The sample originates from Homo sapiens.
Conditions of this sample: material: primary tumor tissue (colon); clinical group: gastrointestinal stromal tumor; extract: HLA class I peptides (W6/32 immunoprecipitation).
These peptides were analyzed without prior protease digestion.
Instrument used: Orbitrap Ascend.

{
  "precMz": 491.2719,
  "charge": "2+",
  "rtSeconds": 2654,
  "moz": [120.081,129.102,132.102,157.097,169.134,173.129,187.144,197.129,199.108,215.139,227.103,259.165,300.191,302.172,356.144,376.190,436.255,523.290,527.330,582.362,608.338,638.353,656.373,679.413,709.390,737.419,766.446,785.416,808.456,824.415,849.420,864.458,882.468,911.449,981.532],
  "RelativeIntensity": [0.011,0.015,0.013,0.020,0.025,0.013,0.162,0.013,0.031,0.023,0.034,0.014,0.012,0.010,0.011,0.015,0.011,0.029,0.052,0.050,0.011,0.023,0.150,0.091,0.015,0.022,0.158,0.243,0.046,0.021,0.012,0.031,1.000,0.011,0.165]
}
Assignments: {"132.102": "y1 +L", "300.191": "y3 +PA", "527.330": "y5 +AR", "656.373": "y6 +E", "785.416": "y7 +E", "882.468": "y8 +P", "197.129": "b2 +VP", "864.458": "y8-H2O", "169.134": "a2", "981.532": "prec", "199.108": "int. PE-CO", "227.103": "int. PE", "356.144": "int. PEE"}
Candidate: VPEEARPAL
How sure: high, 99%
Modified residues: none | Chemical formula: C43H72N12O14 | Theoretical neutral mass: 980.5291 Da | Mass error: +0.2 ppm | Protein: DDB1- and CUL4-associated factor 15 (DCAF15, Q66K64) | Protein positions: 338-346 | Species: Homo sapiens | Observed mass: 980.529 Da | Residues the ladder does not order: A5-R6, P7-A8
Another precursor seems to contribute: TISPPLQPK/2 at m/z 490.79, with b2 215.139, b3 302.172, y5 582.362, y6 679.413, b7 737.419, y7 766.446